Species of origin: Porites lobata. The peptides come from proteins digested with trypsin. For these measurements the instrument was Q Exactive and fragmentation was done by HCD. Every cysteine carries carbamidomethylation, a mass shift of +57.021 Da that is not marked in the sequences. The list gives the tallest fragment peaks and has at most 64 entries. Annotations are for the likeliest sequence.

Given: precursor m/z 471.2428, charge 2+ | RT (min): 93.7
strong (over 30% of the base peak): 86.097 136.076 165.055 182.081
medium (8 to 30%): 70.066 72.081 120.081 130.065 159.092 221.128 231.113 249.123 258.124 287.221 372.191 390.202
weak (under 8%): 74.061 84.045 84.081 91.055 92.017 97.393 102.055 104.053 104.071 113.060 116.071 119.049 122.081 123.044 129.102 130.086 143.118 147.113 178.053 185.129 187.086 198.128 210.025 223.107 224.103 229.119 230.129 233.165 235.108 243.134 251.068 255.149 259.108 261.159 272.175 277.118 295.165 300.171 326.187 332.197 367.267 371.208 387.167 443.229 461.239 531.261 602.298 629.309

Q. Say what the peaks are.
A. immonium E-H2O at 84.045 | immonium L/I at 86.097 | a1 at 102.055 | immonium F at 120.081 | immonium Y at 136.076 | immonium W at 159.092 | y1 at 182.081 | internal LA at 185.129 | internal AW-CO at 230.129 | internal FL-CO at 233.165 | a2 at 249.123 | internal AW at 258.124 | b2-H2O at 259.108 | internal FL at 261.159 | internal WL-CO at 272.175 | b2 at 277.118 | y2 at 295.165 | internal WL at 300.171 | internal FLA at 332.197 | internal LAW at 371.208 | b3-H2O at 372.191 | b3 at 390.202 | b4-H2O at 443.229 | b4 at 461.239 | b5-H2O at 629.309

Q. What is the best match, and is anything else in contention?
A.
  EFLAWLY (probable, 95%)

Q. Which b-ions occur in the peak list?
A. b2, b3 and b4.

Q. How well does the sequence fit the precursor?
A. Theoretical m/z = 471.2420, thus error = +1.7 ppm.

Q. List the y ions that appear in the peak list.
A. y1 and y2.